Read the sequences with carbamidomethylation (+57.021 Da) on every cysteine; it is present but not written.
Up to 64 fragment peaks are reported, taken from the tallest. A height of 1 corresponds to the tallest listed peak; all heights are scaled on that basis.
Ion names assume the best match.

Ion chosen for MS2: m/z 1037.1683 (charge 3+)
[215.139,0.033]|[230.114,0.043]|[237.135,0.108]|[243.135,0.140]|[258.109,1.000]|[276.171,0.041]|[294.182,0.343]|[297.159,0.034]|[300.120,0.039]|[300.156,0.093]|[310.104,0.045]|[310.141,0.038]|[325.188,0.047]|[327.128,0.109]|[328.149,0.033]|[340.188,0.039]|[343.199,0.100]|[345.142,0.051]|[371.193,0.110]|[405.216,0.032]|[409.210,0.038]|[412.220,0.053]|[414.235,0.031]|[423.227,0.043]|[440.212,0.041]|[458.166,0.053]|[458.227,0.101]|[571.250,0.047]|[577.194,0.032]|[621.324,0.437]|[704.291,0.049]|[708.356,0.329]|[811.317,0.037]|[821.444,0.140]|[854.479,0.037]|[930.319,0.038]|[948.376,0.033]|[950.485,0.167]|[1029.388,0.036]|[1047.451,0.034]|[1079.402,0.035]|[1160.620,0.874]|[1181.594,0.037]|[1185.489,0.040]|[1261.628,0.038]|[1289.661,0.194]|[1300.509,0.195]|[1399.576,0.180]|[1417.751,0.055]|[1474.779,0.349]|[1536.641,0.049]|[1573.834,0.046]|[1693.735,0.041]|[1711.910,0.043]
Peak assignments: y2+ +FK (294.182), y3+ +E (423.227), y5+ +PT (621.324), y6+ +S (708.356), y7+ +L (821.444), y8+ +E (950.485), y10+ +PI (1160.620), y11+ +E (1289.661), y12+ +K (1417.751), y13+ +G (1474.779), y14+ +V (1573.834), b3+ +AGE (258.109), b4+ +L (371.193), b5+ +S (458.227), b7+ +MD (704.291), b11+ (1185.489), b12+ +D (1300.509), b13+ +V (1399.576), b14+ +H (1536.641), y2-H2O+ (276.171), y3-H2O+ (405.216), b5-H2O+ (440.212), b6-H2O+ (571.250), a3+ (230.114), a4+ (343.199), int(EL-CO) (215.139), int(VH) (237.135), int(EL) (243.135), int(GEL) (300.156), int(PTE-H2O) (310.141), int(QDT-H2O) (327.128), int(PTE) (328.149), int(EPI) (340.188), int(QDT) (345.142), int(GKEP) (412.220), int(VGKE) (414.235)
Ranking:
* AGELSMDQDTHDVHVGKEPIELSPTEFK 0.99
Modified residues: none
Elemental formula: C134H209N35O48S
Calculated mass: 3108.4710 Da
Precursor mass error: +3.9 ppm
Matched intensity: 89%
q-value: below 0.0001
Neutral mass: 3108.483 Da
Order taken from the database: A1-E3, M6-D7, Q8-H11, P19-I20, P24-T25, F27-K28

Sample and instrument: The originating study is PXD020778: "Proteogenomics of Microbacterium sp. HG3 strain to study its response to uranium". This sample is of Microbacterium sp. origin. Conditions of this sample: strain: HG3. The sample was digested using trypsin. Instrument of acquisition: Q Exactive HF.